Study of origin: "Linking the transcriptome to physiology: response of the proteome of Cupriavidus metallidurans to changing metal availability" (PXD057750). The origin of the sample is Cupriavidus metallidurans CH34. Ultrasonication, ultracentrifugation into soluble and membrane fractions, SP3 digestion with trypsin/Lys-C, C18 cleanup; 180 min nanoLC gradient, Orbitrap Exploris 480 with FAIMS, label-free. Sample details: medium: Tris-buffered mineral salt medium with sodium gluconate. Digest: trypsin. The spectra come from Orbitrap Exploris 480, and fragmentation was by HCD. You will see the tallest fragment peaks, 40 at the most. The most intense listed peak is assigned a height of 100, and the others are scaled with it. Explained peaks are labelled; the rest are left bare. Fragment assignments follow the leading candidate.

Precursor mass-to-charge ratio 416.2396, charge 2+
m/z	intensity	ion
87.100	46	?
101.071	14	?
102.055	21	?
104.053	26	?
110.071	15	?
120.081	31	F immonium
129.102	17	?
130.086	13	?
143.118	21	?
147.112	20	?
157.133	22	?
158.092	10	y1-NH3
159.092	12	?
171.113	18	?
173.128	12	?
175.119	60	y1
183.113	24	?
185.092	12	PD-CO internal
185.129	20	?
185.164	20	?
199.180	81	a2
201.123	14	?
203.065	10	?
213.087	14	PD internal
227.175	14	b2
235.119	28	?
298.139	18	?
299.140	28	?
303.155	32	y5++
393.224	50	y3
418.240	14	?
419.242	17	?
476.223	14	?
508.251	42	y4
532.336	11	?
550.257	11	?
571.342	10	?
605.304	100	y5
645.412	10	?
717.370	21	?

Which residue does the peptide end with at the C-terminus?
Arginine, symbol R.

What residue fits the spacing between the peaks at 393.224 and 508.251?
A residue mass of 115.027, that of aspartate (D), matches the observed gap of 115.027.

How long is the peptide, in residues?
7 residues in total.

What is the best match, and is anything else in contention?
IIPDFAR
Assignment confidence: fairly high